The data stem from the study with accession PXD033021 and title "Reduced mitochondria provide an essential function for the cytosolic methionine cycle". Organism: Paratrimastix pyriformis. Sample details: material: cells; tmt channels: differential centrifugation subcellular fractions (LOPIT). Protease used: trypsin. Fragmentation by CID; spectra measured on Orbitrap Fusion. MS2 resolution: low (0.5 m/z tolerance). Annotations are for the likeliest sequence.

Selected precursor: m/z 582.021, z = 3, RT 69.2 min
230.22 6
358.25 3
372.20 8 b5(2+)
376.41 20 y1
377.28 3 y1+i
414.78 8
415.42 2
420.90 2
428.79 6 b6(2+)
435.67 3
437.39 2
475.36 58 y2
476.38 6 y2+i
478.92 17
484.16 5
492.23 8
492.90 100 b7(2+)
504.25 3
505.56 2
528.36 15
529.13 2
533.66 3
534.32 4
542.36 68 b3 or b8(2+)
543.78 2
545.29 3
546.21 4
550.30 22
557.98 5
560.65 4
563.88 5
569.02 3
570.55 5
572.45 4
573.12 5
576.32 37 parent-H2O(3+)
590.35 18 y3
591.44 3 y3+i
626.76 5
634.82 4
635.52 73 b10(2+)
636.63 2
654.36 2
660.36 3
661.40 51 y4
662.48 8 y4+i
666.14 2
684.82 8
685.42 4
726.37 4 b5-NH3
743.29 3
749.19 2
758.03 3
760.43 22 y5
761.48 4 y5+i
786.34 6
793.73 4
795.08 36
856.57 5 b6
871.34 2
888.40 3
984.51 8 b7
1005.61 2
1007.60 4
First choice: [TMT6plex]-RVGSNLQVADVK[TMT6plex]
Probability: 99%
Modifications: a TMT 6/10/11-plex tag on the N-terminus and a TMT 6/10/11-plex tag on K12 | Elemental formula: C70[13C]8H136N20[15N]2O22 | Matched intensity: 67% | Source protein: E3 ubiquitin-protein ligase HERC2 (PAPYR_6903, A0ABQ8UH86) | Residues: 1098-1109 | Measured neutral mass: 1743.041 Da | Order not fixed by the main ion series: R1-N5